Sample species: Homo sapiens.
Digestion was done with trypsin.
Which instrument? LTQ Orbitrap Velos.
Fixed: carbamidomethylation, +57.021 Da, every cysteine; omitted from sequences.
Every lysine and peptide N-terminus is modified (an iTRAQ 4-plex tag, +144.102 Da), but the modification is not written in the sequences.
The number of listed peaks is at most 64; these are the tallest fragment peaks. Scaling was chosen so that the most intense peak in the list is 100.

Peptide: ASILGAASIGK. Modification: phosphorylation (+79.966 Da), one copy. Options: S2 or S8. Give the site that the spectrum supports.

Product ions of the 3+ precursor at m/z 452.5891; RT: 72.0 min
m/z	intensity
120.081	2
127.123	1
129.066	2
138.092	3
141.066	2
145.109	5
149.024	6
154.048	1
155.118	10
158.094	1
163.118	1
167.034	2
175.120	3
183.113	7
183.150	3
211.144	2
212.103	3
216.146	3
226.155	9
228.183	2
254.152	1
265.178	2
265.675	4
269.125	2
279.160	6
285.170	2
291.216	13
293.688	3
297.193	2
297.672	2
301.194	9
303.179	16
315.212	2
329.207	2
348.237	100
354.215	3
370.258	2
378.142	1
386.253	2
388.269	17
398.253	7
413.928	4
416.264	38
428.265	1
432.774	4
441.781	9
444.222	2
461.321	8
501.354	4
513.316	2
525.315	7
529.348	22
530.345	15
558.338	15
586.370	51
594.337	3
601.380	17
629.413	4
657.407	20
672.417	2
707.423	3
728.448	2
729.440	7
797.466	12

The site that agrees with b3 at 416.264, b4 at 529.348 and b5 at 586.370 is S8 and not S2. It sits on S8: ASILGAAS(ph)IGK.

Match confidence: 0.99
Peak labels: 291.216 = y1 +K; 348.237 = y2 +G; 461.321 = y3 +I; 216.146 = b1 +A; 303.179 = b2 +S; 416.264 = b3 +I; 529.348 = b4 +L; 586.370 = b5 +G; 657.407 = b6 +A; 728.448 = b7 +A; 530.345 = y4-H3PO4; 265.675 = y4-H3PO4 2+; 601.380 = y5-H3PO4; 301.194 = y5-H3PO4 2+; 672.417 = y6-H3PO4; 729.440 = y7-H3PO4; 285.170 = b2-H2O; 398.253 = b3-H2O; 797.466 = b8-H3PO4; 388.269 = a3; 501.354 = a4; 629.413 = a6; 129.066 = internal-GA; 145.109 = intact tag